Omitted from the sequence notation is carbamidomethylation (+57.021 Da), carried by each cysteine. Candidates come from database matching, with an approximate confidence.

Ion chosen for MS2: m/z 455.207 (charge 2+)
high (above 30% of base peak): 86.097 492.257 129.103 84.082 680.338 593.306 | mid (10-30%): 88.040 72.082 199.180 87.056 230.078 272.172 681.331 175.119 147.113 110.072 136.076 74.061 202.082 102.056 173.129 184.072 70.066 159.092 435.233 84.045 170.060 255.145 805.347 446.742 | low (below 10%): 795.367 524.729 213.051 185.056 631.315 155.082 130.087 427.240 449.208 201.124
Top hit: NDSTGYPR, probability 99%
Modified residues: none | Theoretical neutral mass: 908.3988 Da | Bond coverage: 7 of 7 | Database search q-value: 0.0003 | Measured neutral mass: 908.399 Da
Annotated peaks:
  70.066 immonium P
  74.061 immonium T
  87.056 a1
  88.040 immonium D
  136.076 immonium Y
  175.119 y1
  202.082 a2
  213.051 b2-NH3
  230.078 b2
  255.145 y2-NH3
  272.172 y2
  435.233 y3
  492.257 y4
  593.306 y5
  680.338 y6
  795.367 y7

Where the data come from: The sample was sourced from Saccharomyces cerevisiae. Conditions of this sample: treatment: anti-FLAG pull-down (bait Xrn1-FLAG); extract: SDS-PAGE in-gel tryptic digest. The enzyme used for digestion was trypsin. Spectra were acquired by HCD fragmentation; the instrument was Q Exactive.